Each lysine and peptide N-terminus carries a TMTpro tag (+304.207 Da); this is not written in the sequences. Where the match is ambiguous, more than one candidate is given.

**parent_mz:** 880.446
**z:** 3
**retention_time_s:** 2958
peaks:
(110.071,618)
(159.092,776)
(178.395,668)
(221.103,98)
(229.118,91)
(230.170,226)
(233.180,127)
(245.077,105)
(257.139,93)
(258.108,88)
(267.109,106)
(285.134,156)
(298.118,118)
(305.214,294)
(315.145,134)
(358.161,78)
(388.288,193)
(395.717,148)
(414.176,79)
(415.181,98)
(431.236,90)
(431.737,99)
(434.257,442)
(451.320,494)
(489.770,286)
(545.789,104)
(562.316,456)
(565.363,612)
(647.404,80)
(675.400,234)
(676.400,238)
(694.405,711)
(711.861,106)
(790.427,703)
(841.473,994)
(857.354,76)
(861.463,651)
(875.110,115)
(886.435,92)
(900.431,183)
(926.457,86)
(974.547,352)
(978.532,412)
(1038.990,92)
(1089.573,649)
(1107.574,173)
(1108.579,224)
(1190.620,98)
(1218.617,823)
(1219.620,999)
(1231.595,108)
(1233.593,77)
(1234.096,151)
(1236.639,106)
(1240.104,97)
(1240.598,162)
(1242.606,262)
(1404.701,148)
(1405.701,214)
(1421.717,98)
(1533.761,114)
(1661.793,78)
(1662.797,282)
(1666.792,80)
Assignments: H immonium 110.07, W immonium 159.09, internal ID 229.12, internal DE 245.08, internal HF-28 257.14, internal QE 258.11, internal EH 267.11, internal HF 285.13, intact tag 305.21, internal WQ 315.15, internal LDE 358.16, internal EHF 414.18, internal DALD 415.18, b1 434.26, y1 451.32, y5^2 489.77, b2 562.32, y2 565.36, a3 647.40, b3 675.40, y3-18 676.40, y3 694.41, b4 790.43, y4 841.47, b5 861.46, b6 974.55, y5 978.53, b7 1089.57, y6 1107.57, y6 iso1 1108.58, a8 1190.62, b8 1218.62, b8 iso1 1219.62, b9 1404.70, b9 iso1 1405.70, y8 1421.72, b11 1661.79
Call: EQIDALDEWQEHFENK - secure
Modifications: only the fixed ones
Molecular formula: C105[13C]14H177N25[15N]4O38
Backbone bonds with an ion: 15 of 15
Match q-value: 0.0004
Species: Saccharomyces cerevisiae
Precursor neutral mass: 2638.316 Da
Residues whose order the peaks leave open: none

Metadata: Sample from Saccharomyces cerevisiae. The study profiles proteome and phosphoproteome changes during S-phase progression and mitotic arrest in budding yeast. Triplicate cultures were synchronized in G1 with alpha factor and released into fresh medium (harvested at 30 and 40 min, early and late S-phase) or into nocodazole (harvested at 90 min, mitotic arrest). Samples were multiplexed with TMT isobaric tags. The sample: strain: W303; material: cells; genotype: wild type; medium: YEPD (yeast extract, peptone, glucose); method: TMT isobaric labelling. For digestion, trypsin was used. Note that fragmentation was by HCD.